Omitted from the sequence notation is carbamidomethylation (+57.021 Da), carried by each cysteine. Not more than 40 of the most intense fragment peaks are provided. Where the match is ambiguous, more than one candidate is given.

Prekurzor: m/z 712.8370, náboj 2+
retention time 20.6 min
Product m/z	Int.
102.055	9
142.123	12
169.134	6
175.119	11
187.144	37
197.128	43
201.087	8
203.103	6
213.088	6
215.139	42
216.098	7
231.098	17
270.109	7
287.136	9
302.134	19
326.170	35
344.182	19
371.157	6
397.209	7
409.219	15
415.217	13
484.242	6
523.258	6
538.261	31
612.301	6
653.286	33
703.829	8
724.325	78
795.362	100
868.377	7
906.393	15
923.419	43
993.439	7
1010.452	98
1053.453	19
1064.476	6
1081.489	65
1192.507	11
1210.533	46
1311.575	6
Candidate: LTEASQAADESFR 99%
Mods: none
Chemical formula: C59H93N17O24
Theoretical neutral mass: 1423.6579 Da
Precursor mass error: +1.1 ppm
Share of listed intensity explained: 91%
Cleavages seen: 11 of 12
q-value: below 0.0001
Source protein: Tropomyosin (NEZAVI_LOCUS15793, A0A9P0MXV0)
Location: 113-125
Protein's organism: Nezara viridula
Peak identities: {"175.119": "y1", "409.219": "y3", "538.261": "y4", "653.286": "y5", "724.325": "y6", "795.362": "y7", "923.419": "y8", "1010.452": "y9", "1081.489": "y10", "1210.533": "y11", "1311.575": "y12", "215.139": "b2", "344.182": "b3", "415.217": "b4", "906.393": "y8-NH3", "197.128": "b2-H2O", "326.170": "b3-H2O", "397.209": "b4-H2O", "484.242": "b5-H2O", "612.301": "b6-H2O", "187.144": "a2", "703.829": "precursor-H2O^2", "201.087": "internal EA", "203.103": "internal TE-CO", "213.088": "internal TE-H2O", "216.098": "internal SQ", "231.098": "internal TE", "287.136": "internal ASQ", "302.134": "internal TEA", "102.055": "imm E"}

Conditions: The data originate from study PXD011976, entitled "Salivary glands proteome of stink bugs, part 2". The origin of the sample is Nezara viridula. The sample: material: salivary glands; sex and stage: mature female; extract: soluble protein extract, trypsin digest. Digestion of the proteins employed trypsin. Spectrometer: Q Exactive Plus.